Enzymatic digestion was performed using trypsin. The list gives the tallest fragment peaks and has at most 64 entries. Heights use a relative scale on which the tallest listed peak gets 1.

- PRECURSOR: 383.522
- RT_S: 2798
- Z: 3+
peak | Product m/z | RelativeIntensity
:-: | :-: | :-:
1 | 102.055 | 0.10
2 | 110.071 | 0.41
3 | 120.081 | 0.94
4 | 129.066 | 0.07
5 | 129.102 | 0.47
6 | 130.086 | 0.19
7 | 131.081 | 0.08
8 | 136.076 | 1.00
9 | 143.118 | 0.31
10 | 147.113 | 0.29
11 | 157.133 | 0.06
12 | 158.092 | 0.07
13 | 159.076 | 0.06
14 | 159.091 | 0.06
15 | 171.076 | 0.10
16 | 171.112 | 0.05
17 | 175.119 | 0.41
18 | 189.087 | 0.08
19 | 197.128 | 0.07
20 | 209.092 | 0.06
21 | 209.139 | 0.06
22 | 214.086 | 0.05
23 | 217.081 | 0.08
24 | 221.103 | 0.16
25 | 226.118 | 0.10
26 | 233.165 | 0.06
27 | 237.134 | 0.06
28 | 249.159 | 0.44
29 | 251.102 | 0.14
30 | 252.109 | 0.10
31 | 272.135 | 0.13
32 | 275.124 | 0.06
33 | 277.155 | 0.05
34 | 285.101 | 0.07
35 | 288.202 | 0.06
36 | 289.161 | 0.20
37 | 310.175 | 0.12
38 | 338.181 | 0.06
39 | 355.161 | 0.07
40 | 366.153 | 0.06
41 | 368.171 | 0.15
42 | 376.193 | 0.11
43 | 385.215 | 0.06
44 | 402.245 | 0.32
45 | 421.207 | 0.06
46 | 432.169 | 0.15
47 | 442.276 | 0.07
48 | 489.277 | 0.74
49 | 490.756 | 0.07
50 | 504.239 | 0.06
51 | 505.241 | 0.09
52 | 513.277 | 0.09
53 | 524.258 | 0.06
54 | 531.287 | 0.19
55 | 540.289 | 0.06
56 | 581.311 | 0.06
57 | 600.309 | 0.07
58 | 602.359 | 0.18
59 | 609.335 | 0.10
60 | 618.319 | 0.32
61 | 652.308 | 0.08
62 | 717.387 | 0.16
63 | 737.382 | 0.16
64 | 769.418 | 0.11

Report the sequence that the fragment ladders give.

With a charge of 3+, the precursor at m/z 383.522 amounts to 1147.544 Da as a neutral molecule.

y series, read from the C-terminus, starting from water plus a proton (19.018):
y1 175.119: +156.101 = R
y2 289.161: +114.042 = N
y3 402.245: +113.084 = L/I
y4 531.287: +129.042 = E
y5 618.319: +87.032 = S
y6 717.387: +99.068 = V
What remains between the final y ion and the whole peptide (MH+)? 431.16 = an unassigned stretch

Result: (431.16 Da)VSELNR, incomplete where a mass is shown. L is written for L/I.

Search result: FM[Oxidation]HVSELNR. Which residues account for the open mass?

- FM[Oxidation]H: calculated 431.163, observed 431.16
Calculated mass 1147.544 Da; observed 1147.544 Da.

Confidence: 0.99
Assigned peaks:
175.119	y1
289.161	y2
402.245	y3
531.287	y4
618.319	y5
717.387	y6
432.169	b3
158.092	y1-NH3
272.135	y2-NH3
385.215	y3-NH3
513.277	y4-H2O
600.309	y5-H2O
368.171	b3-CH4SO
102.055	imm E
110.071	imm H
120.081	imm F